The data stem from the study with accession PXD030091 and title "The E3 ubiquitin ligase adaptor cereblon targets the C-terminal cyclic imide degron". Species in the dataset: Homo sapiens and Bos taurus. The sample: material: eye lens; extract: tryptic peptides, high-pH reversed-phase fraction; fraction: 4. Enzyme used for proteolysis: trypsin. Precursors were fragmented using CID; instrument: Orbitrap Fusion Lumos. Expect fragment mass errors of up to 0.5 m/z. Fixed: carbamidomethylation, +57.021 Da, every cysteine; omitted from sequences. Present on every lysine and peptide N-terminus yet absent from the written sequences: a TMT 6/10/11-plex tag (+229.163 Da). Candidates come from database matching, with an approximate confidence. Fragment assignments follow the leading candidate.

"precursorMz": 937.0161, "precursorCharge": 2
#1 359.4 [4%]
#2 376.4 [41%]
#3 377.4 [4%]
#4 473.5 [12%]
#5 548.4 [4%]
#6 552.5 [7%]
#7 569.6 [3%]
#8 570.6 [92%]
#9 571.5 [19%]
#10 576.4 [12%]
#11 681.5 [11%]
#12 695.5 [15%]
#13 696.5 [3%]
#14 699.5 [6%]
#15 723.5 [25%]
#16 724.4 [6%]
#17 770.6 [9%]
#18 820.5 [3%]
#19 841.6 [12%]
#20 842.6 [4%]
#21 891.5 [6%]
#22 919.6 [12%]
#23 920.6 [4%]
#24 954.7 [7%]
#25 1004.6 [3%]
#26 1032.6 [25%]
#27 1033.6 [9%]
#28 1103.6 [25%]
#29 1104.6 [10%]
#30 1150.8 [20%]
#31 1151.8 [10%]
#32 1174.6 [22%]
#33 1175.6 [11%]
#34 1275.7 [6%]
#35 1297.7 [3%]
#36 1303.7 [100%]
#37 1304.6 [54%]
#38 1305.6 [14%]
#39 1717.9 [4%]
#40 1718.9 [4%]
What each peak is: y1 376.4 | y2 473.5 | y3 570.6 | y4 699.5 | y5 770.6 | y6 841.6 | y7 954.7 | y9 1150.8 | b3 576.4 | b4 723.5 | b5 820.5 | b6 919.6 | b7 1032.6 | b8 1103.6 | b9 1174.6 | b10 1303.7 | y3-H2O 552.5 | y4-H2O 681.5 | a3 548.4 | a4 695.5 | a6 891.5 | a7 1004.6 | a10 1275.7 | y1 M+1 377.4 | y3 M+1 571.5 | b4 M+1 724.4 | y6 M+1 842.6 | b6 M+1 920.6 | b7 M+1 1033.6 | b8 M+1 1104.6 | y9 M+1 1151.8 | b9 M+1 1175.6 | b10 M+1 1304.6
Putative peptide: EGCFPVLAAEPPK - confident
Mods: only the fixed ones
Formula: C80[13C]8H139N17[15N]2O23S
Bond coverage: 10 of 12
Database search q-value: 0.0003
Organism: Bos taurus